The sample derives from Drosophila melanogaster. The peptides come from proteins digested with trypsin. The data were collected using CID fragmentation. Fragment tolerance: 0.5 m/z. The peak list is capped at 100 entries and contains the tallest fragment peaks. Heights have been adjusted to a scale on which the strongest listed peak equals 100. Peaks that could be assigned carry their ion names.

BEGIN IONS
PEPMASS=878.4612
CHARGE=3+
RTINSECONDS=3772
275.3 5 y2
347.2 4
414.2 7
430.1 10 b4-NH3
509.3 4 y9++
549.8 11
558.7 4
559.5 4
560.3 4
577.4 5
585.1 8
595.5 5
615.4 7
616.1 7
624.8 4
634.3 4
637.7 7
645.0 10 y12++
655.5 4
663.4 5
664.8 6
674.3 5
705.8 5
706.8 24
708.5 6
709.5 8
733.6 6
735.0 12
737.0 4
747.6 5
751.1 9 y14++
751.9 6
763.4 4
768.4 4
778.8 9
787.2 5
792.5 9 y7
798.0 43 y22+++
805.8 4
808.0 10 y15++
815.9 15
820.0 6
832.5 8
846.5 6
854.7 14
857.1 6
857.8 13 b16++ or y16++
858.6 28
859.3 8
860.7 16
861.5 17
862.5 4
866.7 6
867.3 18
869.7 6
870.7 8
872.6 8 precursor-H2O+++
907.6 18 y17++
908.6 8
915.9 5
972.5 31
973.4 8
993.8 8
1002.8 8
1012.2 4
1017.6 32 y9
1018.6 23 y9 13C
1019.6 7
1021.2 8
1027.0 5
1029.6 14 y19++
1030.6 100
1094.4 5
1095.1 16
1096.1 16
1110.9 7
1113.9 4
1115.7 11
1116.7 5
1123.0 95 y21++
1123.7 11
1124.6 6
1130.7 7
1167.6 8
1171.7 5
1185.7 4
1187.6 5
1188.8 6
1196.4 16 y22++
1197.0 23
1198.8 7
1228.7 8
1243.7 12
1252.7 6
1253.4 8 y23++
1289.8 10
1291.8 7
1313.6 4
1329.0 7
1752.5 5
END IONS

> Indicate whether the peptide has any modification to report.
None.

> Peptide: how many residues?
Residue count: 24.

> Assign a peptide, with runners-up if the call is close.
QNFGEDEVTIIVTGLPQTSETVKK
Confidence: 99%